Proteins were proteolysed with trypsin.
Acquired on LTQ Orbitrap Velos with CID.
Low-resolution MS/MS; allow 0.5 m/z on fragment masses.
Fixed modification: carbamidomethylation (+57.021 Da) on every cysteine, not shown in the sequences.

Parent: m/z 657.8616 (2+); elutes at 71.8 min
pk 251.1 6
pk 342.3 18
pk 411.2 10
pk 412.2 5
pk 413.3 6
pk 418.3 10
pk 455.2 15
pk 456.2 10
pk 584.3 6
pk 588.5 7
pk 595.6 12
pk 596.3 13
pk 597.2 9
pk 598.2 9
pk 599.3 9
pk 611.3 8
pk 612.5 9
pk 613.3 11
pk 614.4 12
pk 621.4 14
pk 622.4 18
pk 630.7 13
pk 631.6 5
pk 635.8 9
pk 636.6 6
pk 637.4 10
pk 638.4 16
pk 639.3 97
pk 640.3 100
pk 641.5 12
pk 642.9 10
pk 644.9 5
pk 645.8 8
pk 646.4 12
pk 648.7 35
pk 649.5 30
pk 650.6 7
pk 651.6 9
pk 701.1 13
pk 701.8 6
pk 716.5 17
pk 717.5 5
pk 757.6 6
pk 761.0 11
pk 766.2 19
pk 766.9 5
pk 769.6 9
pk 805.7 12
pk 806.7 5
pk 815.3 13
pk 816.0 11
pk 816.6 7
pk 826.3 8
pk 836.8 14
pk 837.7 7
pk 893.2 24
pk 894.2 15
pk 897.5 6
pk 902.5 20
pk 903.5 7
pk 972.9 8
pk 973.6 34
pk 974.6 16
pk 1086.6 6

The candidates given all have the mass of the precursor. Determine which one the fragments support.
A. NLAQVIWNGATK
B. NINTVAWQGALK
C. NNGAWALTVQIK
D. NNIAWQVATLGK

Candidate D: NNIAWQVATLGK.

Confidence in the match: high, 99%
Peak assignments: y(4) 418.3, y(6) 588.5, y(7) 716.5, y(8) 902.5, y(9) 973.6, y(10) 1086.6, b(3) 342.3, b(4) 413.3, b(7) 826.3, b(8) 897.5, precursor-18^2+ 648.7, y(7) iso1 717.5, y(8) iso1 903.5, y(9) iso1 974.6